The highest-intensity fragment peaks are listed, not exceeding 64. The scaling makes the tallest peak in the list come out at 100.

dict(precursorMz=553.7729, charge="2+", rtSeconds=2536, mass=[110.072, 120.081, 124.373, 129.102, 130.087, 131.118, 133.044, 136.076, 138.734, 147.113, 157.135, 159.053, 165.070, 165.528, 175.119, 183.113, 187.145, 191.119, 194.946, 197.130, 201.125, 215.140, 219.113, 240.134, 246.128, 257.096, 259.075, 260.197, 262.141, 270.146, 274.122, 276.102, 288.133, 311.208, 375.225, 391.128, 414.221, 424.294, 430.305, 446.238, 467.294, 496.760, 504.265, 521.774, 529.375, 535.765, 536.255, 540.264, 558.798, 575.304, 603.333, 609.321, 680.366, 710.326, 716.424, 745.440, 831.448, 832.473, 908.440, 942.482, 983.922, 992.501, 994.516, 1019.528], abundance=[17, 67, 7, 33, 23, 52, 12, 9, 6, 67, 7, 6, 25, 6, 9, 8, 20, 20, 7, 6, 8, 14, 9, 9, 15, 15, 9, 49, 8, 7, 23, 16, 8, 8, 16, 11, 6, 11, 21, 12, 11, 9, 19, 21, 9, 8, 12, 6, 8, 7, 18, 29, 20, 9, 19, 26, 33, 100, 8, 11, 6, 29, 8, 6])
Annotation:
147.113	y1 +K
260.197	y2 +L
375.225	y3 +D
504.265	y4 +E
603.333	y5 +V
716.424	y6 +L
831.448	y7 +D
276.102	b2 +M(+15.99)Q
391.128	b3 +D
129.102	y1-H2O
130.087	y1-NH3
942.482	y8-NH3
259.075	b2-NH3
521.774	precursor-CH4SO++
Hits: {"M(+15.99)QDLVEDLK": "almost certain"}
Chemical formula: C46H79N11O18S; Calculated mass: 1105.5325 Da; Explained intensity: 31%; Bond coverage: 7 of 8

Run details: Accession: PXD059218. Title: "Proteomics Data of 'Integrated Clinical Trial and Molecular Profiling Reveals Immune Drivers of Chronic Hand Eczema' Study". Biological source: Homo sapiens. Recorded for this sample: material: skin. Proteins were subjected to digestion with trypsin. Peptides were fragmented with HCD and the spectra were recorded on Orbitrap Exploris 480.